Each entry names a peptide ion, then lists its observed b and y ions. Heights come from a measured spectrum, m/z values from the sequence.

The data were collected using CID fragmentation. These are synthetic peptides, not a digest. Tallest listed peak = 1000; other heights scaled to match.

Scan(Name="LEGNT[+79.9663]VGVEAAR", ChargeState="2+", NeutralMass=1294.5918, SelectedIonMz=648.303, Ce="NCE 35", peakList=[(243.13,90,"b2"),(246.16,40,"y2"),(300.16,20,"b3"),(317.19,70,"y3"),(414.20,60,"b4"),(446.24,210,"y4"),(498.73,20,"y9^2"),(527.24,200,"y10^2"),(545.30,200,"y5"),(591.76,130,"y11^2"),(595.21,10,"b5"),(602.33,1000,"y6"),(694.28,40,"b6"),(701.39,170,"y7"),(751.30,10,"b7"),(850.37,10,"b8"),(882.41,50,"y8"),(979.41,20,"b9"),(996.45,20,"y9"),(1050.45,20,"b10"),(1053.47,140,"y10"),(1121.49,20,"b11")])

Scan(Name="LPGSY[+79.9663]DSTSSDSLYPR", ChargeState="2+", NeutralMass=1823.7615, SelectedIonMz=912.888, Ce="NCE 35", peakList=[(272.17,140,"y2"),(435.24,280,"y3"),(548.32,50,"y4"),(598.23,50,"b5"),(635.35,640,"y5"),(713.25,230,"b6"),(750.38,100,"y6"),(779.31,10,"y13^2"),(800.29,20,"b7"),(807.82,50,"y14^2"),(837.41,240,"y7"),(856.35,1000,"y15^2"),(901.33,10,"b8"),(924.44,240,"y8"),(988.37,10,"b9"),(1025.49,190,"y9"),(1112.52,430,"y10"),(1190.42,320,"b11"),(1227.55,200,"y11"),(1277.46,30,"b12"),(1390.54,60,"b13"),(1470.58,70,"y12"),(1553.60,150,"b14"),(1557.61,40,"y13"),(1614.63,180,"y14")])

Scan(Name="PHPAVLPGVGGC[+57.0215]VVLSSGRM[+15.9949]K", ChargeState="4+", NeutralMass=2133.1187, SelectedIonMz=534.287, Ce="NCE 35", peakList=[(294.15,20,"y2"),(308.18,80,"b6^2"),(356.71,20,"b7^2"),(385.22,30,"b8^2"),(434.76,100,"b9^2"),(455.90,20,"y13^3"),(463.27,40,"b10^2"),(502.28,100,"b5"),(507.27,1000,"y4"),(544.96,40,"y16^3"),(605.31,50,"y11^2"),(615.36,260,"b6"),(633.82,200,"y12^2"),(683.35,30,"y13^2"),(711.86,80,"y14^2"),(712.41,10,"b7"),(760.39,300,"y15^2"),(769.44,20,"b8")])